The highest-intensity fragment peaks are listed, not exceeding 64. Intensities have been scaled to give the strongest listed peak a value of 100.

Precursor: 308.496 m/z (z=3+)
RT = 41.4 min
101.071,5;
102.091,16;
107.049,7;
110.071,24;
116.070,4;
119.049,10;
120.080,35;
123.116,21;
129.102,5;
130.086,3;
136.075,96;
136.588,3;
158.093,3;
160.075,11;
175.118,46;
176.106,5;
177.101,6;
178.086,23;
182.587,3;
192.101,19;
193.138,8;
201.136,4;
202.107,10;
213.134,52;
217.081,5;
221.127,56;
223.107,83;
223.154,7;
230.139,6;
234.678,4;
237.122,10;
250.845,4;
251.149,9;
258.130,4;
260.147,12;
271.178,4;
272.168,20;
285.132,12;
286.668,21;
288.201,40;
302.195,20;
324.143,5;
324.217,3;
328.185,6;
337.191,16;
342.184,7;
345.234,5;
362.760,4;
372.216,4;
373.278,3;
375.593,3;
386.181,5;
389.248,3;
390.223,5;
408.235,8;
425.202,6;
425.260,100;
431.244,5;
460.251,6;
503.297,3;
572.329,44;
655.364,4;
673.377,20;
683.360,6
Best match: SYTFHLR
Reliability: secure, 99%
Runners-up: none close
Bond coverage: 5 of 6 | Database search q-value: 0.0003 | Measured neutral mass: 922.466 Da
Ion assignments: y(1) = 175.118, y(2) = 288.201, y(3) = 425.260, y(3)++ = 213.134, y(4) = 572.329, y(4)++ = 286.668, y(5) = 673.377, y(5)++ = 337.191, y(1)-NH3 = 158.093, y(2)-NH3 = 271.178, y(3)-NH3 = 408.235, y(5)-H2O = 655.364, y(5)-H2O++ = 328.185, a(2) = 223.107, internal HL-CO = 223.154, internal HL = 251.149, internal FH = 285.132, internal TFH = 386.181, imm H = 110.071, imm F = 120.080, imm Y = 136.075

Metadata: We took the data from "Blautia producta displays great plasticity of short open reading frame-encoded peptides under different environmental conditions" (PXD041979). Origin (species): Blautia producta ATCC 27340 = DSM 2950. Sample conditions: strain: DSM 2950; genome: CP039126; material: cells; time: exponential phase; medium: YCFA; extract: low-molecular-weight fraction, basic depletion (ACN/TEAB). Proteins were cut into peptides with trypsin. Peptides were fragmented with HCD.